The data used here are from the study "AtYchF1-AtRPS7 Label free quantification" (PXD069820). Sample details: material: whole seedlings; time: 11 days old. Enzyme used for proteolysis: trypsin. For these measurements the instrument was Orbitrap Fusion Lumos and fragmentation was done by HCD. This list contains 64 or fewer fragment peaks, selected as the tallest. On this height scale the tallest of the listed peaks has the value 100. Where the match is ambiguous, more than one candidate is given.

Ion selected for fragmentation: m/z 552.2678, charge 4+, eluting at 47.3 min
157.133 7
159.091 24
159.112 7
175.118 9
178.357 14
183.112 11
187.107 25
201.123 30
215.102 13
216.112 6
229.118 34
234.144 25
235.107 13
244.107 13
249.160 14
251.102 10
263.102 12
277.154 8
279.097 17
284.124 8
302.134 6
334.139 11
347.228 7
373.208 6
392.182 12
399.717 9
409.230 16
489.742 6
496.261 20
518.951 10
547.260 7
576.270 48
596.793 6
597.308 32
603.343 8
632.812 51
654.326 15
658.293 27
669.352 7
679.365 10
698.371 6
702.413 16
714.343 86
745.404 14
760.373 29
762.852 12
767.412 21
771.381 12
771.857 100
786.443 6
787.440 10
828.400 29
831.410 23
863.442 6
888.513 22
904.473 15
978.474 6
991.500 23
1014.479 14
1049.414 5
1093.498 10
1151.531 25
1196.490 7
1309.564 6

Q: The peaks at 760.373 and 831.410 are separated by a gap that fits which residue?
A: Peak-to-peak difference 71.037; matches alanine (A), residue mass 71.037.

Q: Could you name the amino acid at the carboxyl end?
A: Arginine, i.e. R.

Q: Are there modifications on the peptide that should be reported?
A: None to report.

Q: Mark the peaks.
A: 175.12 (y1 +R), 409.23 (y3 +PH), 496.26 (y4 +S), 597.31 (y5 +T), 760.37 (y6 +Y), 831.41 (y7 +A), 978.47 (y8 +F), 489.74 (y8(2+)), 1093.50 (y9 +D), 547.26 (y9(2+)), 596.79 (y10(2+) +V), 658.29 (b5), 771.38 (b6 +L), 828.40 (b7 +G), 1014.48 (b8 +W), 334.14 (internal DFA), 159.09 (imm W)

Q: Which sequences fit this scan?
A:
1. WRGEELGWVDFAYTSPHR | 99%
Likely co-fragmented peptide: IDYLC(+57.02)SHLC(+57.02)FLSK, charge 3, m/z 552.60; its peaks: 229.12 (b2), 234.14 (y2), 347.23 (y3), 392.18 (b3), 654.33 (y5), 767.41 (y6), 904.47 (y7), 991.50 (y8), 1151.53 (y9), 1309.56 (b10)